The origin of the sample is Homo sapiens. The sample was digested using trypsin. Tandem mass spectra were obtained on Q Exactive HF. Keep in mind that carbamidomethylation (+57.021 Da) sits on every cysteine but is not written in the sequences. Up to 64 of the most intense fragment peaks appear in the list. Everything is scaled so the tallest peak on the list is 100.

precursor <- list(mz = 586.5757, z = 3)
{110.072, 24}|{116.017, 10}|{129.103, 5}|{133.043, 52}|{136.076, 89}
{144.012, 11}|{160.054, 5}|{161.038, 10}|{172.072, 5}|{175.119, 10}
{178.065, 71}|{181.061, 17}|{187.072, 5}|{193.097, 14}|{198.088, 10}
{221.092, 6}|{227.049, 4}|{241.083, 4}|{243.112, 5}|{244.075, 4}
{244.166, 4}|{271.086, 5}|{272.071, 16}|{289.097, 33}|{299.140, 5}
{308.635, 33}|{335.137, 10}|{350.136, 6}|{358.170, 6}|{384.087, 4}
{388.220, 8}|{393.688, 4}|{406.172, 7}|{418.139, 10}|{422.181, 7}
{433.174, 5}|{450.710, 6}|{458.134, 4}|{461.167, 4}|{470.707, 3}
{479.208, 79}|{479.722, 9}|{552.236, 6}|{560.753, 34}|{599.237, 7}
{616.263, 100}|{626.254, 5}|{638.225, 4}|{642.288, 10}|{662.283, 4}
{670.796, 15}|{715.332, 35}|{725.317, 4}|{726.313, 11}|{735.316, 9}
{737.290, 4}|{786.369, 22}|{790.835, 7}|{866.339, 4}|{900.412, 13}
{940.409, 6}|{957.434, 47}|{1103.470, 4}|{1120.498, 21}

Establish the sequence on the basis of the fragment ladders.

A neutral mass of 1756.705 Da follows from the precursor at m/z 586.5757 with charge 3+.

The y-ion series, read from the C-terminus, with a start of 19.018 (water plus a proton):
y1 175.119: +156.101 = R
y3 422.181: +247.062 = maybe C(+57.02) + S; order not shown
y4 479.208: +57.027 = G
y5 616.263: +137.055 = H
y6 715.332: +99.069 = V
y7 786.369: +71.037 = A
y8 900.412: +114.043 = N
y9 957.434: +57.022 = G
y10 1120.498: +163.064 = Y
MH+ - last y ion: 637.21 = a gap of unknown composition

b ions: N-terminus first, starting mass one proton (1.007):
b2 289.097: +288.090 = maybe C(+57.02) + Q; order not shown
b3 418.139: +129.042 = E
b5 638.225: +220.086 = maybe G + Y; order not shown

Result: {288.090}E{220.086}YGNAVHG{247.062}R, incomplete where a mass is shown.

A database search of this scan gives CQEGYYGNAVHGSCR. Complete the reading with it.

C(cam)Q weighs 288.089, for the gap of 288.090.
GY weighs 220.085, for the gap of 220.086.
SC(cam) weighs 247.063, for the gap of 247.062.
Peptide mass: 1756.705 Da (calculated).

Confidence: high, 99%
Annotation:
imm. H: 110.072
a1: 133.043
imm. Y: 136.076
int. GN: 172.072
y1: 175.119
int. EG: 187.072
int. GY-CO: 193.097
int. GY: 221.092
b2-H2O: 271.086
b2-NH3: 272.071
b2: 289.097
y5^2+: 308.635
int. YGN: 335.137
int. EGY: 350.136
y6^2+: 358.170
y7^2+: 393.688
int. YGNA: 406.172
b3: 418.139
y3: 422.181
y8^2+: 450.710
b4-NH3: 458.134
y9-NH3^2+: 470.707
y4: 479.208
y10-NH3^2+: 552.236
y10^2+: 560.753
y5-NH3: 599.237
y5: 616.263
b5: 638.225
y11^2+: 642.288
y12-NH3^2+: 662.283
y12^2+: 670.796
y6: 715.332
y13-H2O^2+: 726.313
y13^2+: 735.316
y7: 786.369
y14-NH3^2+: 790.835
y8: 900.412
y9-NH3: 940.409
y9: 957.434
y10-NH3: 1103.470
y10: 1120.498